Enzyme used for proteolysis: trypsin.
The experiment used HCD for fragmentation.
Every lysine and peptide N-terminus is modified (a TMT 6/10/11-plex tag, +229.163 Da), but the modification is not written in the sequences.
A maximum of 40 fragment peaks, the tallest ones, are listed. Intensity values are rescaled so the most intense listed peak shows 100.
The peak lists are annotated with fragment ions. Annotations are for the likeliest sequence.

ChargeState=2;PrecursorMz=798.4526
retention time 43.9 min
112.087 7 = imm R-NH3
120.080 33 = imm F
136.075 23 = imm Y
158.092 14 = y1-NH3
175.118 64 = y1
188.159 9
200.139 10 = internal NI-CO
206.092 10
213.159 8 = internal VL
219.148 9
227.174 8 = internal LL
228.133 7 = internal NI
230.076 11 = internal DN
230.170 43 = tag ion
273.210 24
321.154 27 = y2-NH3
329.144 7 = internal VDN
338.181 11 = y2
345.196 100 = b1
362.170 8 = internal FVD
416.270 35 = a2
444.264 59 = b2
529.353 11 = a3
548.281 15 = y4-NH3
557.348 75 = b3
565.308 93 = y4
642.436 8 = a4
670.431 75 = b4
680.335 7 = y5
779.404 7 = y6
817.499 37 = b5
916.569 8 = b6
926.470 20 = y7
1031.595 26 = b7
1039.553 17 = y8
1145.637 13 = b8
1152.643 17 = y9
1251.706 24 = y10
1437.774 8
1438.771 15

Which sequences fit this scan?
1. DVLLFVDNIYR (90%)

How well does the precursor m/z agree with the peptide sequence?
Calculated m/z: 798.4534; error: -1.0 ppm.

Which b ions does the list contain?
b1, b2, b3, b4, b5, b6, b7 and b8.